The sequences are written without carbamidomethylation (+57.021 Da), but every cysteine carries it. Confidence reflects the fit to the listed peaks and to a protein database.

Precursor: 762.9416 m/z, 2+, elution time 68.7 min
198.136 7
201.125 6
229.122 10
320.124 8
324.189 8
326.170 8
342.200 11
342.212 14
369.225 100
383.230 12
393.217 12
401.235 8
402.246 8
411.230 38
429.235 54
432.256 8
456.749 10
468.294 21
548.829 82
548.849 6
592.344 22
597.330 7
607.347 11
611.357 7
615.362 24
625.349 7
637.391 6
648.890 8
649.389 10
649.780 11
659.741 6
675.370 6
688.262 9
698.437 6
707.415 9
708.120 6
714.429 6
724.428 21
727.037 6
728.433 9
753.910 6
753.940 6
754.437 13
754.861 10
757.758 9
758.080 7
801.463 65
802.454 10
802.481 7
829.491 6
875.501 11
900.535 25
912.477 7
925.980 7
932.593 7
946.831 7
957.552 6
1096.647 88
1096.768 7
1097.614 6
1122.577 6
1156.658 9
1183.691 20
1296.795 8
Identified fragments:
201.125: a2+
229.122: b2+
324.189: b3-H2O+
342.200: b3+
369.225: y3+
383.230: SPVV internal
401.235: y7++
411.230: b4-H2O+
429.235: b4+
468.294: y4+
548.829: y10++
592.344: y11++
607.347: b6-H2O+
615.362: y5+
625.349: b6+
648.890: y12++
649.389: y12++ iso1
714.429: y6+
724.428: b7+
753.940: precursor-H2O++
754.437: precursor-NH3++
801.463: y7+
900.535: y8+
1096.647: y10+
1156.658: b11+
1183.691: y11+
Leading candidate: EVLSPVVSVFVPPR 0.99
Formula: C72H117N17O19; Mass error: -1.6 ppm; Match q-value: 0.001

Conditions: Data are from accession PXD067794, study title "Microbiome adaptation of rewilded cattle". Taxonomy: Bos taurus. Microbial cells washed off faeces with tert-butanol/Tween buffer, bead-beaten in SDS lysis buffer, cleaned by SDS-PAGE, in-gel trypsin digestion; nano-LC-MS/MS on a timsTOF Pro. Sample conditions: material: feces; setting: rewilded free-ranging herd, forest and coastal foraging; extract: microbial cell protein, in-gel tryptic digest. Proteins were subjected to digestion with trypsin. The mass spectrometer used for acquisition was timsTOF Pro.